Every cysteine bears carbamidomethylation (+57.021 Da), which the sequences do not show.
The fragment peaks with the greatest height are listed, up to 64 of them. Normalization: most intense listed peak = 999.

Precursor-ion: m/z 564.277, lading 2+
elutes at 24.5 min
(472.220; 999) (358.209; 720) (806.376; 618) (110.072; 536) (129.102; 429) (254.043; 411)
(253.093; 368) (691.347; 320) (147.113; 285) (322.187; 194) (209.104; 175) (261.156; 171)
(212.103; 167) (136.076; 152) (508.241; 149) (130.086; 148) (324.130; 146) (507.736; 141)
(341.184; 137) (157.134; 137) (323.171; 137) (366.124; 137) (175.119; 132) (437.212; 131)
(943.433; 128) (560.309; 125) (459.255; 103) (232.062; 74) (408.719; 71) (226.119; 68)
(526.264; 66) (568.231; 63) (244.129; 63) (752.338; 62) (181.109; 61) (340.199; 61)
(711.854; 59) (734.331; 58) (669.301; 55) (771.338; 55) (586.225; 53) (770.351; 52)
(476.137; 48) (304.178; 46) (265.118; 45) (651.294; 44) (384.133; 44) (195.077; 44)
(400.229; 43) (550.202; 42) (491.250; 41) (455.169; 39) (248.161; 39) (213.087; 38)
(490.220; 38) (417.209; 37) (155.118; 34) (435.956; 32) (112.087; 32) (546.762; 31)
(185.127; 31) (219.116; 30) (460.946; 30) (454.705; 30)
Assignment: IAHN(+0.98)MTTPNK (99%)
PTMs: deamidation on N4
Formula: C47H78N14O16S
Theoretical neutral mass: 1126.5441 Da
Bond coverage: 9 of 9
Neutral mass: 1126.539 Da
Peak identities:
110.07 Imm-H
129.10 y1-H2O
130.09 y1-NH3
147.11 y1
157.13 a2
181.11 int AH-CO
185.13 b2
209.10 int AH
212.10 int PN
244.13 y2-NH3
253.09 int HN(+0.98)
261.16 y2
304.18 b3-H2O
322.19 b3
324.13 int AHN(+0.98)
340.20 y3-H2O
341.18 y3-NH3
358.21 y3
384.13 int HN(+0.98)M
437.21 b4
455.17 int AHN(+0.98)M
459.26 y4
472.22 y8^2
507.74 y9^2
508.24 y9^2 isotope
560.31 y5
651.29 b6-H2O
669.30 b6
691.35 y6
752.34 b7-H2O
770.35 b7
806.38 y7
943.43 y8

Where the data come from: Derived from Homo sapiens. Acquired with HCD fragmentation.